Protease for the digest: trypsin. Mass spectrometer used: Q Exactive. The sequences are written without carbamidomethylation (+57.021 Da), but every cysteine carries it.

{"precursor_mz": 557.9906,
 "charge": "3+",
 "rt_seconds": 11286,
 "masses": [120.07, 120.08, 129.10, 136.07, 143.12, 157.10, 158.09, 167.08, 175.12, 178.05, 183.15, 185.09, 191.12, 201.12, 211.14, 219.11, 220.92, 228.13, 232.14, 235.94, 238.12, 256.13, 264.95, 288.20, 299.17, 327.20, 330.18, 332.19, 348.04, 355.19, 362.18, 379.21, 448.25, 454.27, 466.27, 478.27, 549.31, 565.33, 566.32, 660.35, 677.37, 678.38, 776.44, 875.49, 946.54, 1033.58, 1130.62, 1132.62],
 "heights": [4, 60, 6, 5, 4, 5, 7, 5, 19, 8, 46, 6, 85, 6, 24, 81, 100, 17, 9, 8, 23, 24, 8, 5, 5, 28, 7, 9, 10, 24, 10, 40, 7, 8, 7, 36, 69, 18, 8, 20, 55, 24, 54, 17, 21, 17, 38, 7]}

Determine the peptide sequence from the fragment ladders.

The precursor has m/z 557.9906 and charge 3+, which gives a neutral mass of 1670.950 Da.

y series, reading in from the C-terminus, initial value water plus a proton (19.018):
y1 175.12: +156.10 = R
y2 232.14: +57.02 = G
y3 379.21: +147.07 = F
y4 478.27: +99.06 = V
y5 549.31: +71.04 = A
y6 677.37: +128.06 = Q
y7 776.44: +99.07 = V
y8 875.49: +99.05 = V
y9 946.54: +71.05 = A
y10 1033.58: +87.04 = S
y11 1130.62: +97.04 = P
Between the last y ion and the whole peptide (MH+): 541.34 = a gap of unknown composition

Reading from the N-terminal end, the b series starts at a proton (1.007):
b2 219.11: +218.10 = a gap that could be A + F
b3 332.19: +113.08 = L/I

Joining the ladders at b 332.19 and y 1130.62: 210.15 = a gap that could be L/I + P

That gives [gap 218.10]L[gap 210.15]PSAVVQAVFGR; these steps do not settle the rest. I and L are not distinguished.

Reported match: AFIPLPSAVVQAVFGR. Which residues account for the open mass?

AF accounts for the 218.10 gap (calc. 218.106).
PL accounts for the 210.15 gap (calc. 210.137).
Whole peptide: calculated 1670.951 Da, measured 1670.950.

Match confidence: very strong
Peak annotations: 120.08 -> immonium F, 157.10 -> internal-PS-CO, 158.09 -> y1-NH3, 167.08 -> internal-PS-H2O, 175.12 -> y1, 183.15 -> internal-IP-CO, 185.09 -> internal-PS, 191.12 -> a2, 211.14 -> internal-IP, 219.11 -> b2, 228.13 -> internal-VQ, 232.14 -> y2, 238.12 -> internal-PSA-H2O, 256.13 -> internal-PSA, 299.17 -> internal-VQA, 327.20 -> internal-VVQ, 332.19 -> b3, 355.19 -> internal-PSAV, 362.18 -> y3-NH3, 379.21 -> y3, 454.27 -> internal-PSAVV, 478.27 -> y4, 549.31 -> y5, 565.33 -> internal-PLPSAV, 660.35 -> y6-NH3, 677.37 -> y6, 776.44 -> y7, 875.49 -> y8, 946.54 -> y9, 1033.58 -> y10, 1130.62 -> y11